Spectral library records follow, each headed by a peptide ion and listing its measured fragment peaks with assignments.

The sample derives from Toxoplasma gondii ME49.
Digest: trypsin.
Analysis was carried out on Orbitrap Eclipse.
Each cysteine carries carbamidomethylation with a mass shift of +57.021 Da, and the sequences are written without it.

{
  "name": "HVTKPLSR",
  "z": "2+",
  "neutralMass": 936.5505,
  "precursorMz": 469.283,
  "m_z": [84.045, 84.081, 86.096, 86.533, 102.055, 110.071, 112.087, 123.055, 129.102, 130.086, 136.076, 138.066, 147.113, 164.118, 175.119, 181.497, 183.150, 192.113, 195.077, 201.124, 209.140, 211.143, 230.152, 237.135, 270.130, 276.146, 284.172, 313.138, 325.135, 338.184, 375.130, 385.220, 387.711, 397.173, 400.756, 410.251, 454.263, 455.262, 460.278, 460.763, 472.290, 531.298, 566.345, 585.295, 600.385, 614.871, 643.305, 646.326, 657.408, 661.319, 683.425, 684.406, 701.432, 745.326, 782.493, 800.501, 809.407, 846.373],
  "i": [1, 5, 1, 1, 2, 36, 1, 4, 8, 2, 3, 4, 2, 3, 7, 2, 1, 2, 1, 2, 53, 1, 1, 36, 2, 3, 1, 2, 2, 2, 1, 1, 1, 1, 4, 1, 1, 3, 10, 1, 16, 1, 2, 2, 11, 1, 1, 4, 2, 2, 4, 4, 100, 2, 2, 29, 1, 1],
  "assignment": ["", "imm. K-NH3", "imm. L/I", "", "", "imm. H", "imm. R-NH3", "", "", "", "", "", "", "", "y1", "", "int. PL-CO", "", "", "int. VT", "a2", "int. PL", "int. TK", "b2", "", "", "", "", "", "b3", "", "", "", "", "y7^2", "", "", "y4-NH3", "precursor-H2O^2", "", "y4", "", "", "", "y5", "", "", "", "", "", "y6-H2O", "y6-NH3", "y6", "", "y7-H2O", "y7", "", ""]
}
Assignment confidence: high